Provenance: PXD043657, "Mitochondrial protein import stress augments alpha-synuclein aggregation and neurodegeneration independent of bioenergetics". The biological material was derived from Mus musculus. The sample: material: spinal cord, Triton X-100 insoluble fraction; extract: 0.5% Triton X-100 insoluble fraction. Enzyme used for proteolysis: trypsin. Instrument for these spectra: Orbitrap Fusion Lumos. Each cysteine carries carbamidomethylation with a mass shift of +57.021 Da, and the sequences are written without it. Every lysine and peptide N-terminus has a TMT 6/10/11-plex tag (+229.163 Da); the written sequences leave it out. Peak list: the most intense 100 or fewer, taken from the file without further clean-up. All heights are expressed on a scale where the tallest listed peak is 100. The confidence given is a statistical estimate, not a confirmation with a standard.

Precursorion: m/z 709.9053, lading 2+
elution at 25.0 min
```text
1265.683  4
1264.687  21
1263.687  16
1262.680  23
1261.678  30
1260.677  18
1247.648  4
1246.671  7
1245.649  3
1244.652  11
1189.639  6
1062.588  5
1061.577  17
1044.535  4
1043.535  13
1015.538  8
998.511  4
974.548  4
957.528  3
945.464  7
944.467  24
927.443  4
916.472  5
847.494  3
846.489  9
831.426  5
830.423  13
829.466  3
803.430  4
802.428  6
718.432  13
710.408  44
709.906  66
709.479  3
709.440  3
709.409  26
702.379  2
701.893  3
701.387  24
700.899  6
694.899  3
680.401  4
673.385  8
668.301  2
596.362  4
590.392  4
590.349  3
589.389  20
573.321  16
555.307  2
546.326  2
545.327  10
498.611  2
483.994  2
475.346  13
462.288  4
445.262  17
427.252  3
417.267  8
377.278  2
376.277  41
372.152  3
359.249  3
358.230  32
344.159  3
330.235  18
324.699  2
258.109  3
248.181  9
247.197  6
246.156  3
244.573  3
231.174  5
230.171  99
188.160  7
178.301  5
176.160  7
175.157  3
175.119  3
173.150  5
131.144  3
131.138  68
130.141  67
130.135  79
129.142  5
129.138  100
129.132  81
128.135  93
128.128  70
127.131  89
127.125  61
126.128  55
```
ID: QSQQENVK (0.99)
Elemental formula: C54[13C]8H105N15[15N]2O20
Calculated monoisotopic mass: 1417.7931 Da
Precursor error: +2.1 ppm
Bonds covered: 7 of 7
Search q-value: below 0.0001
Protein: Caskin-1 (Caskin1, Q6P9K8)
Location: 1134-1141
Protein's organism: Mus musculus
Observed mass: 1417.796 Da
Residues the ladder does not order: none
Annotation: 376.277 y_1, 475.346 y_2, 589.389 y_3, 718.432 y_4, 846.489 y_5, 974.548 y_6, 1061.577 y_7, 358.230 b_1, 445.262 b_2, 573.321 b_3, 701.387 b_4, 830.423 b_5, 944.467 b_6, 1043.535 b_7, 359.249 y_1-17, 829.466 y_5-17, 957.528 y_6-17, 427.252 b_2-18, 555.307 b_3-18, 927.443 b_6-17, 330.235 a_1, 417.267 a_2, 545.327 a_3, 673.385 a_4, 802.428 a_5, 916.472 a_6, 1015.538 a_7, 700.899 prec-18(2+), 709.906 prec(2+), 258.109 int(QE), 344.159 int(SQQ), 372.152 int(QEN), 230.171 tag ion, 126.128 reporter, 127.125 reporter, 127.131 reporter, 128.128 reporter, 128.135 reporter, 129.132 reporter, 129.138 reporter, 129.142 reporter, 130.135 reporter, 130.141 reporter, 131.138 reporter, 131.144 reporter, 231.174 tag ion iso1, 377.278 y_1 iso1, 546.326 a_3 iso1, 590.392 y_3 iso1, 710.408 prec(2+) iso1, 803.430 a_5 iso1, 831.426 b_5 iso1, 847.494 y_5 iso1, 945.464 b_6 iso1, 1044.535 b_7 iso1, 1062.588 y_7 iso1